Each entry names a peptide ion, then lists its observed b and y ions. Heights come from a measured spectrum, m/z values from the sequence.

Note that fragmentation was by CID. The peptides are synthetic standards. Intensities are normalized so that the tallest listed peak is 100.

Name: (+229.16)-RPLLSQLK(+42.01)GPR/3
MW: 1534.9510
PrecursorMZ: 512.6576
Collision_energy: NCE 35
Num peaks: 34
175.119 16 y1
193.639 5 b1 2+
242.166 3 b2 2+
250.153 4 y4 2+
272.172 11 y2
298.708 11 b3 2+
306.695 6 y5 2+
329.193 60 y3
355.250 13 b4 2+
370.724 6 y6 2+
386.271 14 b1
398.766 30 b5 2+
414.240 10 y7 2+
462.795 71 b6 2+
470.782 7 y8 2+
483.324 5 b2
499.299 100 y4
519.337 16 b7 2+
575.851 4 y10 2+
596.408 6 b3
604.390 71 b8 2+
612.383 67 y5
632.901 86 b9 2+
681.427 27 b10 2+
709.492 7 b4
740.441 24 y6
796.524 3 b5
827.473 45 y7
924.583 12 b6
940.557 11 y8
1037.667 10 b7
1053.641 2 y9
1150.694 8 y10
1264.794 1 b9

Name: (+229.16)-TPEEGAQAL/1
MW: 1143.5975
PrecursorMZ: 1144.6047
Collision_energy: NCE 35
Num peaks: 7
331.198 4 y3
557.313 16 b3
686.356 29 b4
743.377 17 b5
814.394 100 y8
942.473 66 b7
1013.510 85 b8

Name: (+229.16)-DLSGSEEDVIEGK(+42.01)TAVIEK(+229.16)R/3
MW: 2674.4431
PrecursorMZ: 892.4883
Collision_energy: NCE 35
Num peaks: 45
266.692 7 y2 2+
345.197 20 b1
387.755 2 y4 2+
458.281 18 b2
472.808 3 y6 2+
523.332 19 y7 2+
532.377 18 y2
545.313 18 b3
602.335 4 b4
608.385 2 y8 2+
636.896 50 y9 2+
661.419 17 y3
689.367 16 b5
701.417 15 y10 2+
757.959 25 y11 2+
774.503 15 y4
807.493 100 y12 2+
815.904 8 b13 2+
818.409 21 b6
865.006 35 y13 2+
866.428 24 b14 2+
873.572 18 y5
901.946 2 b15 2+
929.528 16 y14 2+
944.609 15 y6
947.452 16 b7
994.049 2 y15 2+
1037.565 6 y16 2+
1045.657 22 y7
1062.479 60 b8
1066.076 9 y17 2+
1072.544 2 b18 2+
1109.592 30 y18 2+
1161.547 22 b9
1166.134 41 y19 2+
1215.762 11 y8
1251.173 16 b19 2+
1272.784 14 y9
1274.631 22 b10
1401.826 13 y10
1403.674 28 b11
1460.695 5 b12
1613.979 2 y12
1630.801 6 b13
1731.849 2 b14